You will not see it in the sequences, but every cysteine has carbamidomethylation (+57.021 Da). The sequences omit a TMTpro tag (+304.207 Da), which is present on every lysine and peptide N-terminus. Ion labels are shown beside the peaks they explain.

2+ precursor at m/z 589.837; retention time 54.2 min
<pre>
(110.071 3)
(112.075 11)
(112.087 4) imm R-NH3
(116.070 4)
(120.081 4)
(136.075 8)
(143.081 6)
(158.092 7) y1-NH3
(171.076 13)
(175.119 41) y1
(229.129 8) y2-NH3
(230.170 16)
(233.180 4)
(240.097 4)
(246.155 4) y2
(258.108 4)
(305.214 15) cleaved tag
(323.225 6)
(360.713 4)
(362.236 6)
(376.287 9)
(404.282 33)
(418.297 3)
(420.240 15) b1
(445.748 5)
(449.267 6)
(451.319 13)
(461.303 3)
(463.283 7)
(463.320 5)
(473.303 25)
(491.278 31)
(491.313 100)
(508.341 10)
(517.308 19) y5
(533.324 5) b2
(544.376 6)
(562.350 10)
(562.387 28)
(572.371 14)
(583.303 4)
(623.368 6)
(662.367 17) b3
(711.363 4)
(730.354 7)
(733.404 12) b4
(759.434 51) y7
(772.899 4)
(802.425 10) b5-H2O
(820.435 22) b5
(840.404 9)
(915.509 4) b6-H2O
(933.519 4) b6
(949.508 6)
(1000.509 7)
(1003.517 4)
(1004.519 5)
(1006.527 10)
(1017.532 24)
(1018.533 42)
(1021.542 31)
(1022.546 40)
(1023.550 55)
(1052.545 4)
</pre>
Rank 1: DLEASIAR (very high)
Chemical formula: C44[13C]7H88N12[15N]2O17
Monoisotopic mass: 1177.6627 Da
Bond coverage: 7 of 7
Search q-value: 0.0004
From protein: Cytoplasmic dynein 1 heavy chain 1 (DYNC1H1, Q14204)
Position in protein: 3439-3446
Organism: Homo sapiens

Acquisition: Species sampled: Homo sapiens. The enzyme used for digestion was trypsin. Spectra were recorded on Orbitrap Exploris 480 using HCD fragmentation.